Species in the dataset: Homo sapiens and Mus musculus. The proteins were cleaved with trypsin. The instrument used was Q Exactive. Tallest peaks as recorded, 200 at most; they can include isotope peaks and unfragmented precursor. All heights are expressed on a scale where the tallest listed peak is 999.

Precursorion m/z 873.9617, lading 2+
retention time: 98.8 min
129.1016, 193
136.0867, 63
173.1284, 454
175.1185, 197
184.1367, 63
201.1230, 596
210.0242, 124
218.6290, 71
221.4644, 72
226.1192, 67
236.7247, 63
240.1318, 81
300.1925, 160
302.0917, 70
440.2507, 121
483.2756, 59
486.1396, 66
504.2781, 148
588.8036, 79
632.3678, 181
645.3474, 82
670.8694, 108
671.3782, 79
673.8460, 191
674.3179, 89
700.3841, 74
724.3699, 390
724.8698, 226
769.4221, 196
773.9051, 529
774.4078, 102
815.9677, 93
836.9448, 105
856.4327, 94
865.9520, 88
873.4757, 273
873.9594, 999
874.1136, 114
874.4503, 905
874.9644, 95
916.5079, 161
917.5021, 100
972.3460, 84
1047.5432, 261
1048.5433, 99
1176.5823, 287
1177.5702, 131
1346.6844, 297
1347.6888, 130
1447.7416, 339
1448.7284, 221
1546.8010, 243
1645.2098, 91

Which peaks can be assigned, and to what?
ion	m/z
a2+	173.13
y1+	175.12
b2+	201.12
b3+	300.19
b5-H2O+	440.25
y4+	504.28
y9++	588.80
y5+	632.37
y10++	645.35
y11++	673.85
b7+	700.38
y12++	724.37
y12++ isotope	724.87
y6+	769.42
y13++	773.91
y13++ isotope	774.41
p++	873.96
y7+	916.51
y8+	1047.54
y8+ isotope	1048.54
y9+	1176.58
y11+	1346.68
y11+ isotope	1347.69
y12+	1447.74
y13+	1546.80

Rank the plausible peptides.
TVVTGIEMFHKSLER
Confidence in the match: secure
Other possibilities: n/a

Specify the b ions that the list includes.
b2, b3 and b7.

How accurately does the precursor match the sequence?
The deviation from the calculated m/z of 873.9640 is -2.6 ppm.

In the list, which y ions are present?
y1, y4, y5, y6, y7, y8, y9, y10, y11, y12 and y13.